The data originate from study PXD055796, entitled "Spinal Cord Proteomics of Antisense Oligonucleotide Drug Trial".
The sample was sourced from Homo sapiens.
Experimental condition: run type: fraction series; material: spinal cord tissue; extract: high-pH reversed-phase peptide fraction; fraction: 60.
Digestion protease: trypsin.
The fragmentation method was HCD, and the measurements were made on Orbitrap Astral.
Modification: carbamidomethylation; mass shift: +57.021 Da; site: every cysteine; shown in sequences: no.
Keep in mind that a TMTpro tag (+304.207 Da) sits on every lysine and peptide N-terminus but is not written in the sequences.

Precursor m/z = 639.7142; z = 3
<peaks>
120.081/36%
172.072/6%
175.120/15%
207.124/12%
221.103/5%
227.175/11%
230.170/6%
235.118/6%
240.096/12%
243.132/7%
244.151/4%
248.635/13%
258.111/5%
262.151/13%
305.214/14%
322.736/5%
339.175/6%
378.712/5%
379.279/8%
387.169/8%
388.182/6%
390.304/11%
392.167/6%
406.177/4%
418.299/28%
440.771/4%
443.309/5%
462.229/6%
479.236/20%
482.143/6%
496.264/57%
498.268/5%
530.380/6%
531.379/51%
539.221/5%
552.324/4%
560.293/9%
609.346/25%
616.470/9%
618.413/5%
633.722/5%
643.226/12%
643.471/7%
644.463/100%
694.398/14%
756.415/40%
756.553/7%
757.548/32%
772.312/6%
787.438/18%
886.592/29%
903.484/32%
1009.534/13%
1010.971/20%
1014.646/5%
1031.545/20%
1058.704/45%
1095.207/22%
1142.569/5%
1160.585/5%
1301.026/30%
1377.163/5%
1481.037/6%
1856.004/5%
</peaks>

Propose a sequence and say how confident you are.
{"ILLLEQFFLPHSR": 0.99}

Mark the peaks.
y1 at 175.120, y2 at 262.151, y4 at 496.264, y4++ at 248.635, y5 at 609.346, y6 at 756.415, y6++ at 378.712, y7 at 903.484, y8 at 1031.545, y9 at 1160.585, b1 at 418.299, b2 at 531.379, b3 at 644.463, b4 at 757.548, b5 at 886.592, b6 at 1014.646, y4-NH3 at 479.236, y9-H2O at 1142.569, a1 at 390.304, a3 at 616.470, int. PH-CO at 207.124, int. LL at 227.175, int. PH at 235.118, int. EQ-H2O at 240.096, int. LE at 243.132, int. EQ at 258.111, imm. F at 120.081, tag ion at 305.214

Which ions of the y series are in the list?
y1, y2, y4, y5, y6, y7, y8 and y9.

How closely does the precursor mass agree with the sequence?
m/z calculated: 639.7142. Resulting error: 0.0 ppm.

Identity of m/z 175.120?
The peak at m/z 175.120 is the ion y1, which here means the last residue (R), charge 1+.